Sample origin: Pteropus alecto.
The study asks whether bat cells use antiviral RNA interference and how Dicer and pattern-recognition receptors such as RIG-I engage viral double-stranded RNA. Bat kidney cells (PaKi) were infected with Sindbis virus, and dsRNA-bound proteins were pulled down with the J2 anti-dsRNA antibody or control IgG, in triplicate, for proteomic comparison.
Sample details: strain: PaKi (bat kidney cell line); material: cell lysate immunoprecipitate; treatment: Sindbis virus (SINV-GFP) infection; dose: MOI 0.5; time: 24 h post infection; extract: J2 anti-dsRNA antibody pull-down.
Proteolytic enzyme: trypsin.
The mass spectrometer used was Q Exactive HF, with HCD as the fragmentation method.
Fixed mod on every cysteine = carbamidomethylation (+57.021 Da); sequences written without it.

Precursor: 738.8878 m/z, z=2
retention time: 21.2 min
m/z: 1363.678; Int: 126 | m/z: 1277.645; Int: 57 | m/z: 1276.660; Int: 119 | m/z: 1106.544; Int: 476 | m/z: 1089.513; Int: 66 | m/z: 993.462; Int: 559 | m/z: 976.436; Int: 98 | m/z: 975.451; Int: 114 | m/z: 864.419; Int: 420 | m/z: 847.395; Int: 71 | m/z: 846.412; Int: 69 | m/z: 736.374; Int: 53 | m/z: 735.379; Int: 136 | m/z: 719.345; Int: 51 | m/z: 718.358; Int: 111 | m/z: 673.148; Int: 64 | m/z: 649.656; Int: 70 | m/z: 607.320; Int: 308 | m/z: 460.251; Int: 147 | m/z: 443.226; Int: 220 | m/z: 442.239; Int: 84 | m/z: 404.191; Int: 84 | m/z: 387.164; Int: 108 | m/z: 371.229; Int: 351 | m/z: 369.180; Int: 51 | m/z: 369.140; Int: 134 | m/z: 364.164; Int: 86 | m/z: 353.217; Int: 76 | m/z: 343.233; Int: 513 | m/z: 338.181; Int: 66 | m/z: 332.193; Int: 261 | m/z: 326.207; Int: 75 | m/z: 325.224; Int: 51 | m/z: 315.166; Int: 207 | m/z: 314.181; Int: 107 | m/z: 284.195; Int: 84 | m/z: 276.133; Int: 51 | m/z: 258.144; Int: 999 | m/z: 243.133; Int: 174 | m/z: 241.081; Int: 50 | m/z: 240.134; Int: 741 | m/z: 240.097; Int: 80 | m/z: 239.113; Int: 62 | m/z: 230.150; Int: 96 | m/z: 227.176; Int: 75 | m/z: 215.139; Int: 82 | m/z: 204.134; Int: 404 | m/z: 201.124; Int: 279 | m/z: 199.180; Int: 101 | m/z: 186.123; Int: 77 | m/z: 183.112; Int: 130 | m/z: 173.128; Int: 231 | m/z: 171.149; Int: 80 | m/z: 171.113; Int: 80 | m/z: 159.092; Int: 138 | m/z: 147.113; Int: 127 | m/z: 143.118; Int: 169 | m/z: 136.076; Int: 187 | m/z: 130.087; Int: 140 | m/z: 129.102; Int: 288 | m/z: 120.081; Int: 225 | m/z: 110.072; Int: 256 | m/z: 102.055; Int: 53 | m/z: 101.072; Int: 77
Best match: ISGLLEEQFQQGK
Estimated confidence: confident
Next best: none
Modifications: none | Calculated monoisotopic mass: 1475.7620 Da | Precursor mass error: -0.7 ppm | From protein: 40S ribosomal protein S8 (PAL_GLEAN10003135, L5KPL3) | Protein positions: 158-170 | Precursor neutral mass: 1475.761 Da
Assigned peaks: 147.113 (y1), 204.134 (y2), 332.193 (y3), 460.251 (y4), 607.320 (y5), 735.379 (y6), 864.419 (y7), 993.462 (y8), 1106.544 (y9), 1276.660 (y11), 1363.678 (y12), 201.124 (b2), 258.144 (b3), 371.229 (b4), 129.102 (y1-18), 130.087 (y1-17), 186.123 (y2-18), 314.181 (y3-18), 315.166 (y3-17), 442.239 (y4-18), 443.226 (y4-17), 718.358 (y6-17), 846.412 (y7-18), 847.395 (y7-17), 975.451 (y8-18), 976.436 (y8-17), 1089.513 (y9-17), 183.112 (b2-18), 240.134 (b3-18), 353.217 (b4-18), 173.128 (a2), 230.150 (a3), 343.233 (a4), 143.118 (internal-GL-28), 171.113 (internal-GL), 199.180 (internal-LL-28), 215.139 (internal-LE-28), 227.176 (internal-LL), 243.133 (internal-LE), 276.133 (internal-QF), 284.195 (internal-GLL), 404.191 (internal-QFQ), 101.072 (imm Q), 102.055 (imm E), 120.081 (imm F)